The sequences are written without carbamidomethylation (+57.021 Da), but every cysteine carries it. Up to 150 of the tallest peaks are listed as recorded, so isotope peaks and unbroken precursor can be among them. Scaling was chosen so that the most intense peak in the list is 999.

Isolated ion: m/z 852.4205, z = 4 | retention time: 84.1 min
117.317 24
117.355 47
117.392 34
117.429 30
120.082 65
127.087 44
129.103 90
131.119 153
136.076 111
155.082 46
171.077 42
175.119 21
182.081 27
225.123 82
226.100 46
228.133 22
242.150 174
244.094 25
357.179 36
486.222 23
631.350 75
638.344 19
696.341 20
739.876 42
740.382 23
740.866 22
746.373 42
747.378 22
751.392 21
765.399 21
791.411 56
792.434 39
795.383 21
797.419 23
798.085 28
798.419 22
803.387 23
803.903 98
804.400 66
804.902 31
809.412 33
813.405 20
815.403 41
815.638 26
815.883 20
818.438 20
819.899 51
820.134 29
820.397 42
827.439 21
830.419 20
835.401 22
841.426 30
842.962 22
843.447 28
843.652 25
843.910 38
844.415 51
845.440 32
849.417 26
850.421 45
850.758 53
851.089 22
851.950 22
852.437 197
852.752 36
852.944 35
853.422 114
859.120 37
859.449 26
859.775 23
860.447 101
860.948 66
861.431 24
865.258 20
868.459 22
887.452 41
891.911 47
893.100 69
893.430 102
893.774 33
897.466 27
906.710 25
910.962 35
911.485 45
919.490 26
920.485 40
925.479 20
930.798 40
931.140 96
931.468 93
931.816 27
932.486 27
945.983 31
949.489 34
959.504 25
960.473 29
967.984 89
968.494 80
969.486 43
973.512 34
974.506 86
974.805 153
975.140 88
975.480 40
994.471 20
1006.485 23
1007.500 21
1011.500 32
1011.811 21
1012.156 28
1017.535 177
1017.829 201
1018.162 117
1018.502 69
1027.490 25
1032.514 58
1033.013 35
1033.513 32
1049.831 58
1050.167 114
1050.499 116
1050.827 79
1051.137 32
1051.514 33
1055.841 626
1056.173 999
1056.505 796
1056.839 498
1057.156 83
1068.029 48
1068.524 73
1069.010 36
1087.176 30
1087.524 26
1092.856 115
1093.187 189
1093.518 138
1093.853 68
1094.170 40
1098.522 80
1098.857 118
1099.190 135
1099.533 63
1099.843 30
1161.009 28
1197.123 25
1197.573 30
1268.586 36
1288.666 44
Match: LQDEMLQREEAENTLQSFRQDVDNASLAR
Match confidence: near certain
Modified residues: none; Formula: C140H228N44O53S; Explained intensity: 52%; Bonds covered: 19 of 28; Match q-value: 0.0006; Protein's organism: Pogona vitticeps
Annotated peaks:
ion	m/z
y27(3+) iso1	1056.17
y27(3+) iso2	1056.51
y27(3+)	1055.84
y27(3+) iso3	1056.84
b2	242.15
y28(3+) iso2	1099.19
y28(3+) iso1	1098.86
y23(3+) iso1	893.43
y15(2+)	860.45
y14(2+)	803.90
y24(3+) iso1	931.14
y24(3+) iso2	931.47
y17(2+)	967.98
b2-NH3	225.12
y17(2+) iso1	968.49
y28(3+)	1098.52
y6	631.35
y19(2+) iso1	1068.52
y23(3+)	893.10
y15(2+) iso1	860.95
y14(2+) iso1	804.40
immonium F	120.08
y28(3+) iso3	1099.53
y18(2+)	1032.51
y22(3+) iso1	850.76
y19(2+)	1068.03
b15-H2O(2+)	891.91
y22(3+)	850.42
y13(2+)	739.88
y7	746.37
y24(3+)	930.80
b3	357.18
y16(2+)	910.96
y18(2+) iso1	1033.01
y18(2+) iso2	1033.51
y8	845.44
y14(2+) iso2	804.90
y9	960.47
b4	486.22
y13(2+) iso1	740.38
y7 iso1	747.38
y22(3+) iso2	851.09
y1	175.12
y14-NH3(2+)	795.38
y8-H2O	827.44

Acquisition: Species in the dataset: Anolis carolinensis and Pogona vitticeps. Tissue lysed in urea/thiourea/CHAPSO/DTT at 70 °C, homogenized, reduced, alkylated, SP3 bead cleanup, trypsin/LysC digestion, SPE; nano-LC Ultimate 3000 with Orbitrap Exploris 480 and FAIMS. Conditions of this sample: material: back skin. Proteins were proteolysed with trypsin. Spectra were acquired by HCD fragmentation; the instrument was Orbitrap Exploris 480.